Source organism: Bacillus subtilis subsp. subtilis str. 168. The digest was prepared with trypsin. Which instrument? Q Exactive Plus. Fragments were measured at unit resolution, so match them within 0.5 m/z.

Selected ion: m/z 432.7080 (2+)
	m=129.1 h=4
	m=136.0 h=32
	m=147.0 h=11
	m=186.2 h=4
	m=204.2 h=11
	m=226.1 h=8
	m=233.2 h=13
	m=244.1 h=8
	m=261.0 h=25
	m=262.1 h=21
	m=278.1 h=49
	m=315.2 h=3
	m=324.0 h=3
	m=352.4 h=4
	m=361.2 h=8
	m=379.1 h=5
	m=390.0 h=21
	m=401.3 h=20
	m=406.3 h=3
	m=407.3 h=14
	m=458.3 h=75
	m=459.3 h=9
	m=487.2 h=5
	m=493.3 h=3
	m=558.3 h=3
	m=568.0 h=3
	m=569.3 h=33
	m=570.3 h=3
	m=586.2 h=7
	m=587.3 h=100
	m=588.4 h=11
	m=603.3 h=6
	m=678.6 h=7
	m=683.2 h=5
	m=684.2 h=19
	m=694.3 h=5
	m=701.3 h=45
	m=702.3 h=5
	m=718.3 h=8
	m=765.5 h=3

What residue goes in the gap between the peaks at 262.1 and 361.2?
A gap of 99.1 fits valine (V), residue mass 99.1.

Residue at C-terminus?
K, that is, lysine.

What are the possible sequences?
* YNEPVDK, 0.99

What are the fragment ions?
129.1 -> y1-H2O; 147.0 -> y1; 244.1 -> y2-H2O; 261.0 -> b2-NH3; 262.1 -> y2; 278.1 -> b2; 361.2 -> y3; 379.1 -> a3; 407.3 -> b3; 458.3 -> y4; 459.3 -> y4 isotope; 487.2 -> b4-NH3; 586.2 -> b5-NH3; 587.3 -> y5; 588.4 -> y5 isotope; 603.3 -> b5; 684.2 -> y6-NH3; 701.3 -> y6; 702.3 -> y6 isotope; 718.3 -> b6

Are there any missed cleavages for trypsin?
No.

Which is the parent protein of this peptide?
Type II restriction enzyme BsuMI component YdiR (ydiR, O35025), residues 253 to 259.

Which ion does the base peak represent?
m/z 587.3 is y5: the last 5 residues (EPVDK), charge 1+.